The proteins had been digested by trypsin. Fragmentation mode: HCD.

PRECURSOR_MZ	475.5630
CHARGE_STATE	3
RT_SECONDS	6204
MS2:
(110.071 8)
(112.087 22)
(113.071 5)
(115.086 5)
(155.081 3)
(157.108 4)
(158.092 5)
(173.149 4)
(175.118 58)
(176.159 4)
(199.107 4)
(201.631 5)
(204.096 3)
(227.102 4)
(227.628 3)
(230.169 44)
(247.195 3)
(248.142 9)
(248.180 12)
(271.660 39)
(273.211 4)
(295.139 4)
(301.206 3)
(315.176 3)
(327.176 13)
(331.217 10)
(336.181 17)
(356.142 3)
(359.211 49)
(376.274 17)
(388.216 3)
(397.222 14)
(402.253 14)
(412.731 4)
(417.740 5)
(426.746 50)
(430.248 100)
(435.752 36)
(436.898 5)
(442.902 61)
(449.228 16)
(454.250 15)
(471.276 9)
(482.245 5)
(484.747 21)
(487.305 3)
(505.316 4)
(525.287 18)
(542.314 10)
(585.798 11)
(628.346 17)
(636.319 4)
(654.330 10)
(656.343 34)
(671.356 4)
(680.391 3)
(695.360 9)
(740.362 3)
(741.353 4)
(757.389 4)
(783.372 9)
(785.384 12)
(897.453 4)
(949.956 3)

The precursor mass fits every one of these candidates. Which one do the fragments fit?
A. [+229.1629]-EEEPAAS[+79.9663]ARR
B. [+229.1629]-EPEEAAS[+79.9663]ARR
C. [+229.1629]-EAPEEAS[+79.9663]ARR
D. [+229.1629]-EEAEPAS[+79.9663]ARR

Candidate C. Looking at matched b and y ions, we get 6 for A, 6 for B, 8 for C and 6 for D.

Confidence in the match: 99%
Peaks accounted for: R-NH3 immonium 112.087; y1-H2O 157.108; y1-NH3 158.092; y1 175.118; internal PE-CO 199.107; y3²⁺ 201.631; internal PE 227.102; tag ion 230.169; y5-H3PO4²⁺ 271.660; y2 331.217; y6-H3PO4²⁺ 336.181; internal PEE 356.142; b1 359.211; y3 402.253; b2 430.248; precursor-H3PO4³⁺ 442.902; y8-H3PO4²⁺ 449.228; y4-H3PO4 471.276; y9-H3PO4²⁺ 484.747; y5-H3PO4 542.314; a4 628.346; b4 656.343; y6-H3PO4 671.356; a5 757.389; b5 785.384; y8-H3PO4 897.453